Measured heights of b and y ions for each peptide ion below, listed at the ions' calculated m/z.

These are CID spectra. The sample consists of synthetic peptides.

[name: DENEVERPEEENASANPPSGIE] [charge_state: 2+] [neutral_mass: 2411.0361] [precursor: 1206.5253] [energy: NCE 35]
#m/e	abundance	Annotation
502.251	5.0	y5+
599.304	100.0	y6+
713.346	14.0	y7+
716.273	1.0	b6+
784.384	4.0	y8+
871.416	8.0	y9+
872.374	16.0	b7+
942.453	3.0	y10+
955.904	3.0	b17++
1004.430	2.0	b18++
1047.946	6.0	b19++
1056.496	4.0	y11+
1076.457	5.0	b20++
1084.491	2.0	y20++
1098.470	4.0	b9+
1132.999	32.0	b21++
1149.012	7.0	y21++
1185.538	3.0	y12+
//

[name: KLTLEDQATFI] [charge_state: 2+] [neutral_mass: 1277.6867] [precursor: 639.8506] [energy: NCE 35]
#m/e	abundance	Annotation
279.170	42.8	y2+
343.234	3.6	b3+
380.218	7.1	y3+
451.255	3.6	y4+
456.318	8.9	b4+
500.769	14.3	b9++
574.303	62.5	b10++
579.314	5.4	y5+
585.361	21.4	b5+
694.341	8.9	y6+
700.388	10.7	b6+
823.383	3.6	y7+
828.446	10.7	b7+
899.483	28.6	b8+
936.467	3.6	y8+
1000.531	100.0	b9+
1037.515	3.6	y9+
1147.599	21.4	b10+
//

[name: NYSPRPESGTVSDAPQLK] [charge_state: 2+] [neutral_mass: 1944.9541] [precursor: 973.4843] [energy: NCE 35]
#m/e	abundance	Annotation
388.255	2.0	y3+
485.308	20.0	y4+
556.345	50.0	y5+
618.299	6.0	b5+
671.372	2.0	y6+
731.334	2.0	b14++
742.889	2.0	y14++
758.404	5.0	y7+
791.415	15.0	y15++
834.931	18.0	y16++
843.890	3.0	b16++
844.395	12.0	b7+
857.473	2.0	y8+
900.432	10.0	b17++
916.463	4.0	y17++
958.520	6.0	y9+
1015.542	1.0	y10+
1089.496	2.0	b10+
1102.574	7.0	y11+
1188.564	9.0	b11+
1275.596	4.0	b12+
1328.669	8.0	y13+
1390.623	100.0	b13+
1461.661	36.0	b14+
1581.823	2.0	y15+
1686.772	5.0	b16+
1799.856	2.0	b17+
//

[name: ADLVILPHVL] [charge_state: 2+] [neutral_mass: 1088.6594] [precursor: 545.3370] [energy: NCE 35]
#m/e	abundance	Annotation
187.071	1.0	b2+
300.155	18.0	b3+
368.229	4.0	y3+
399.224	46.0	b4+
452.305	13.0	y8++
465.282	54.0	y4+
479.790	2.0	b9++
512.308	62.0	b5+
578.366	81.0	y5+
625.392	48.0	b6+
691.450	100.0	y6+
722.445	1.0	b7+
790.519	17.0	y7+
903.603	4.0	y8+
958.572	1.0	b9+
//

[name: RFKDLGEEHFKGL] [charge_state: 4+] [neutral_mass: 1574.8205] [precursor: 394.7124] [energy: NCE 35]
#m/e	abundance	Annotation
132.102	3.0	y1+
183.104	2.0	b4+++
189.123	2.0	y2+
201.120	17.0	y5+++
216.640	1.0	b3++
274.153	20.0	b4++
287.148	1.0	y7+++
301.176	7.0	y5++
304.177	10.0	b2+
317.218	6.0	y3+
330.695	11.0	b5++
343.850	4.0	y9+++
359.206	1.0	b6++
365.698	17.0	y6++
371.521	16.0	b9+++
382.193	3.0	y10+++
423.727	7.0	b7++
424.891	2.0	y11+++
430.219	2.0	y7++
432.272	15.0	b3+
458.730	61.0	y8++
463.242	13.0	b11+++
464.287	14.0	y4+
473.914	3.0	y12+++
482.249	28.0	b12+++
488.248	100.0	b8++
515.272	19.0	y9++
547.299	8.0	b4+
556.778	6.0	b9++
572.785	17.0	y10++
601.346	3.0	y5+
630.312	5.0	b10++
730.388	1.0	y6+
//

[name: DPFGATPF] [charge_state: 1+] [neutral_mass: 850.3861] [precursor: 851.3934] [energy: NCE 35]
#m/e	abundance	Annotation
263.139	2.0	y2+
360.155	2.0	b3+
364.187	3.0	y3+
417.177	2.0	b4+
488.214	10.0	b5+
492.245	1.0	y5+
589.262	100.0	b6+
639.314	2.0	y6+
//

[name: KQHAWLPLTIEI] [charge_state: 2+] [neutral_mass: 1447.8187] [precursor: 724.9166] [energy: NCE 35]
#m/e	abundance	Annotation
261.145	1.0	y2+
374.229	2.0	y3+
394.220	1.0	b3+
465.257	3.0	b4+
475.276	1.0	y4+
538.306	14.0	b9++
594.848	34.0	b10++
651.336	15.0	b5+
659.369	100.0	b11++
685.413	32.0	y6+
764.420	39.0	b6+
798.497	13.0	y7+
974.557	10.0	b8+
984.576	3.0	y8+
1075.605	8.0	b9+
1188.689	13.0	b10+
1192.672	2.0	y10+
//

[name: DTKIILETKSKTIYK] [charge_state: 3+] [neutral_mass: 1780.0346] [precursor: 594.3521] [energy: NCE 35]
#m/e	abundance	Annotation
212.134	2.1	y3++
310.176	8.5	y2+
345.177	2.1	b3+
370.221	4.3	y6++
423.260	4.3	y3+
434.269	6.4	y7++
457.763	2.1	b8++
458.261	12.8	b4+
484.792	100.0	y8++
521.811	2.1	b9++
524.308	8.5	y4+
549.314	6.4	y9++
565.327	4.3	b10++
571.345	12.8	b5+
605.856	19.2	y10++
629.374	4.3	b11++
652.403	8.5	y5+
662.398	42.5	y11++
679.898	8.5	b12++
684.429	8.5	b6+
718.940	80.8	y12++
736.440	8.5	b13++
739.435	36.2	y6+
782.987	59.6	y13++
813.472	21.3	b7+
817.972	34.1	b14++
833.511	4.3	y14++
867.530	4.3	y7+
914.519	4.3	b8+
968.578	4.3	y8+
1042.614	6.4	b9+
//

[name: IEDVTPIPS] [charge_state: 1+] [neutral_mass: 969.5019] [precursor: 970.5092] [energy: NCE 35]
#m/e	abundance	Annotation
413.239	20.0	y4+
457.229	2.0	b4+
514.287	7.0	y5+
558.277	7.0	b5+
655.330	7.0	b6+
728.383	1.0	y7+
768.414	100.0	b7+
865.467	3.0	b8+
//

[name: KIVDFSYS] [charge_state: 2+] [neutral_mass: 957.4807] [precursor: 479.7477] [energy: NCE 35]
#m/e	abundance	Annotation
242.186	4.9	b2+
269.113	17.1	y2+
341.255	29.3	b3+
345.695	2.4	b6++
356.145	21.9	y3+
427.226	7.3	b7++
456.282	19.5	b4+
503.214	12.2	y4+
603.350	39.0	b5+
618.241	24.4	y5+
690.382	36.6	b6+
717.309	9.8	y6+
853.445	100.0	b7+
//

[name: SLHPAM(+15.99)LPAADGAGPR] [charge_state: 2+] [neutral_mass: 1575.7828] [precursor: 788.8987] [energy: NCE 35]
#m/e	abundance	Annotation
338.182	25.0	b3+
457.252	22.0	y5+
506.272	2.0	b5+
572.279	2.0	y6+
589.287	2.0	b12++
620.311	24.0	y13++
643.316	2.0	y7+
653.308	5.0	b6+
688.841	53.0	y14++
714.353	2.0	y8+
745.383	1.0	y15++
766.392	19.0	b7+
811.406	37.0	y9+
924.490	10.0	y10+
1005.519	2.0	b10+
1071.525	6.0	y11+
1120.546	16.0	b11+
1142.562	11.0	y12+
1239.615	100.0	y13+
1248.604	1.0	b13+
//

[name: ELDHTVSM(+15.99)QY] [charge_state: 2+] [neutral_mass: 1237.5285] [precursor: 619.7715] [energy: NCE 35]
#m/e	abundance	Annotation
182.081	7.1	y1+
243.134	3.6	b2+
298.637	1.8	b5++
310.140	19.6	y2+
358.161	3.6	b3+
391.688	1.8	b7++
441.195	5.4	y7++
457.175	25.0	y3+
465.205	10.7	b8++
495.220	3.6	b4+
498.708	7.1	y8++
529.235	100.0	b9++
544.207	39.3	y4+
555.250	12.5	y9++
596.267	17.9	b5+
695.336	37.5	b6+
744.323	3.6	y6+
782.368	16.1	b7+
929.403	30.3	b8+
1057.462	19.6	b9+
//

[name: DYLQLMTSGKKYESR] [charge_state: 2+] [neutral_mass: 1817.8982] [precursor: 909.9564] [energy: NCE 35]
#m/e	abundance	Annotation
262.151	11.0	y2+
279.098	9.0	b2+
391.194	6.0	y3+
392.182	15.0	b3+
477.754	2.0	y8++
520.240	10.0	b4+
528.278	3.0	y9++
554.257	28.0	y4+
593.798	6.0	y10++
633.324	21.0	b5+
650.340	19.0	y11++
682.352	38.0	y5+
714.863	28.0	b12++
764.365	9.0	b6+
770.911	43.0	y13++
810.447	13.0	y6+
822.901	2.0	b14++
852.443	98.0	y14++
865.412	6.0	b7+
867.468	41.0	y7+
952.444	2.0	b8+
954.500	57.0	y8+
1055.548	100.0	y9+
1137.561	1.0	b10+
1186.589	98.0	y10+
1265.656	16.0	b11+
1299.673	46.0	y11+
1427.731	14.0	y12+
1428.719	17.0	b12+
1540.815	5.0	y13+
1557.762	24.0	b13+
1644.794	3.0	b14+
//

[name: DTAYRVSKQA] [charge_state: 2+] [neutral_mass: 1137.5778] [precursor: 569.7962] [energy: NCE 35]
#m/e	abundance	Annotation
217.082	3.0	b2+
218.114	9.0	y2+
288.119	2.0	b3+
344.709	2.0	y6++
346.208	5.0	y3+
426.240	7.0	y7++
433.241	6.0	y4+
451.182	1.0	b4+
461.243	2.0	b8++
461.759	19.0	y8++
512.283	63.0	y9++
525.272	97.0	b9++
532.309	6.0	y5+
607.283	10.0	b5+
688.410	10.0	y6+
706.352	19.0	b6+
793.384	18.0	b7+
851.473	11.0	y7+
921.479	100.0	b8+
922.510	56.0	y8+
//